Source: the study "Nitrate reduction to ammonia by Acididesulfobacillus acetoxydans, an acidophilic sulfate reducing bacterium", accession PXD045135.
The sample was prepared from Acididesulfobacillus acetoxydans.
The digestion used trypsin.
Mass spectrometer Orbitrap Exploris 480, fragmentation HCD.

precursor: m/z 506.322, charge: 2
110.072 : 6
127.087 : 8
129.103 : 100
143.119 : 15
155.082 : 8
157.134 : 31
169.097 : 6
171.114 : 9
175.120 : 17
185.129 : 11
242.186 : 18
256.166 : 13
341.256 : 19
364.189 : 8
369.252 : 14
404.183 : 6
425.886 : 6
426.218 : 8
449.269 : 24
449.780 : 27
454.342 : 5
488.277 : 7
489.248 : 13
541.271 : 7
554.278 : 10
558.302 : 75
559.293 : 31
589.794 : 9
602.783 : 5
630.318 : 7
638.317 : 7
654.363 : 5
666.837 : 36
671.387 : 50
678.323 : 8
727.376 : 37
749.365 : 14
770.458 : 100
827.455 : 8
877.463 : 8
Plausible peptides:
- IKVLPQSAR - secure
Formula: C45H82N14O12
Theoretical neutral mass: 1010.6237 Da
Share of listed intensity explained: 40%
Backbone bonds with an ion: 5 of 8
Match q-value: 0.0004
Protein: Riboflavin synthase (DEACI_2502, A0A8S0VXE9)
Position in protein: 15-23
Protein's organism: Acididesulfobacillus acetoxydans
Fragment ions: 175.12 (y1); 242.19 (b2); 341.26 (b3); 449.78 (y8^2+); 454.34 (b4); 541.27 (y5-NH3); 558.30 (y5); 654.36 (y6-NH3); 671.39 (y6); 770.46 (y7)